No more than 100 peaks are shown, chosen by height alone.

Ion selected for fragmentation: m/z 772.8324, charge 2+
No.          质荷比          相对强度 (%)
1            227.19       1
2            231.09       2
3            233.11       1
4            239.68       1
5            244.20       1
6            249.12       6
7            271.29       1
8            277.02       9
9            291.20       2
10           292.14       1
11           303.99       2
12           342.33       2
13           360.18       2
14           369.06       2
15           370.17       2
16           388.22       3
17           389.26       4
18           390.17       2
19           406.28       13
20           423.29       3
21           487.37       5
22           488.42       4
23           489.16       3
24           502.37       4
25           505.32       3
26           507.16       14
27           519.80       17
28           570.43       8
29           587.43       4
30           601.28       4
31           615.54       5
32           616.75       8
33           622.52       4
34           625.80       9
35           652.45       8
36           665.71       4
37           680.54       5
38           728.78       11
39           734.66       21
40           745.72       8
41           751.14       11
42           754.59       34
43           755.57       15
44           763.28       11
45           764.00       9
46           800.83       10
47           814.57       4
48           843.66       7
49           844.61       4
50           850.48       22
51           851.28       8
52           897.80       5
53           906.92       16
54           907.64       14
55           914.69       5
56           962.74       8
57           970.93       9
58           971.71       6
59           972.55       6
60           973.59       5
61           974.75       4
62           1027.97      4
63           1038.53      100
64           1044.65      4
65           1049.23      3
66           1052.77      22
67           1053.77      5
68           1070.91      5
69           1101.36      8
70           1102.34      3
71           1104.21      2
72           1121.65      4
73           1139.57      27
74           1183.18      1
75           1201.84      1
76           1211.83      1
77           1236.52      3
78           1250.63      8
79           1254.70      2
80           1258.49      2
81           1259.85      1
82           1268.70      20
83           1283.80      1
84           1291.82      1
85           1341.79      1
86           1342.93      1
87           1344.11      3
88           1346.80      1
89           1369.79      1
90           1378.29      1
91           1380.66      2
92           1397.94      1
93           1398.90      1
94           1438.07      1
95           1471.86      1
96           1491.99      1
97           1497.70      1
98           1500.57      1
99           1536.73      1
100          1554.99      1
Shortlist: {"FEETPC[+57.0215]EFVDGSK": "99%"}
Mods: carbamidomethylation on C6; Molecular formula: C67H97N15O25S; Precursor error: +0.1 ppm; Bond coverage: 6 of 12
Labelled peaks: 249.12: a_2, 277.02: b_2, 291.20: y_3, 406.28: y_4 or b_3, 487.37: y_5-H2O, 489.16: b_4-H2O, 505.32: y_5, 507.16: b_4, 519.80: y_9++, 570.43: y_10++, 625.80: y_11-H2O++, 652.45: y_6, 764.00: parent-H2O++, 1038.53: y_9, 1139.57: y_10 or b_9, 1236.52: b_10-H2O, 1250.63: y_11-H2O, 1268.70: y_11

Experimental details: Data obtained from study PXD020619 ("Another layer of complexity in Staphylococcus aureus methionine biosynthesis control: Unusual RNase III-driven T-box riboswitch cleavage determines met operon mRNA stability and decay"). Species: Staphylococcus aureus subsp. aureus str. Newman. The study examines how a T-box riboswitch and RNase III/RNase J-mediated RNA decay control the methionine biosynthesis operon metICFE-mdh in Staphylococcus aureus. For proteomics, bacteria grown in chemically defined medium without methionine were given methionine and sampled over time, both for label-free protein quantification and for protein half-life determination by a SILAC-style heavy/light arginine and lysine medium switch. The sample: strain: Newman; material: cells; medium: chemically defined medium without methionine; treatment: methionine addition after methionine deprivation; dose: 10 mM methionine. Digestion was done with trypsin. MS2 resolution: low (0.5 m/z tolerance).